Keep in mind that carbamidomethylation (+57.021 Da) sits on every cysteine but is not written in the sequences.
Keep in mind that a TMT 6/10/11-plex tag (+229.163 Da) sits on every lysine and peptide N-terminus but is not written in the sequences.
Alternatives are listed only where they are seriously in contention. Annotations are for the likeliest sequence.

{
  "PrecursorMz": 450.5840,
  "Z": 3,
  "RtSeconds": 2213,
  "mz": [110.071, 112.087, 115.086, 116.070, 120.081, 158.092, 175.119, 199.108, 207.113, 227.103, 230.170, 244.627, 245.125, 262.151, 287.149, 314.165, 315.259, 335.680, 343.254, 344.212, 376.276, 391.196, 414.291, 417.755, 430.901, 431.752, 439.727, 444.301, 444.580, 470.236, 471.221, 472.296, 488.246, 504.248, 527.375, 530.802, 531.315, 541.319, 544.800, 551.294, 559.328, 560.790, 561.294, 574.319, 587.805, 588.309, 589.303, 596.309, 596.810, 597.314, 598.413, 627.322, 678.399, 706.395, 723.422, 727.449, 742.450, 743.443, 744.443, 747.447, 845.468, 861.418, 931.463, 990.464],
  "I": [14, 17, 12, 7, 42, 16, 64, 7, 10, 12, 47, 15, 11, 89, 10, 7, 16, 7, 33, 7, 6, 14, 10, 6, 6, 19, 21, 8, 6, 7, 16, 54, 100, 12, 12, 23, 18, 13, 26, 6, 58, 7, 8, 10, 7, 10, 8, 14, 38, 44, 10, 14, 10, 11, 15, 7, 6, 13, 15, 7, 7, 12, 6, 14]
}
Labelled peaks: 112.087 (imm. R-NH3), 120.081 (imm. F), 158.092 (y1-NH3), 175.119 (y1), 199.108 (internal PE-CO), 227.103 (internal PE), 230.170 (tag ion), 244.627 (y4++), 245.125 (y2-NH3), 262.151 (y2), 314.165 (y5-NH3++), 315.259 (a1), 343.254 (b1), 391.196 (y3), 431.752 (b5++), 439.727 (y7++), 444.301 (a2), 444.580 (prec-H2O+++), 470.236 (y4-H2O), 471.221 (y4-NH3), 472.296 (b2), 488.246 (y4), 504.248 (y8++), 541.319 (b3-H2O), 544.800 (b7++), 559.328 (b3), 627.322 (y5-NH3), 678.399 (a4), 706.395 (b4), 845.468 (b5-NH3), 861.418 (y7-NH3), 990.464 (y8-NH3)
Candidate: LESFRPESR (99%)
Calculated mass: 1348.7302 Da | Intensity explained: 68% | Cleavages seen: 8 of 8 | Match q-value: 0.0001 | Protein match: Paladin (Pald1, P70261) | Location: 402-410

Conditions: Species listed for the study: Homo sapiens and Mus musculus. Recorded for this sample: method: TMT isobaric labelling, high pH reversed-phase fractionation, nanoLC-MS/MS DDA; fraction: fraction 11. Proteolysis was carried out with trypsin. Which fragmentation method? HCD.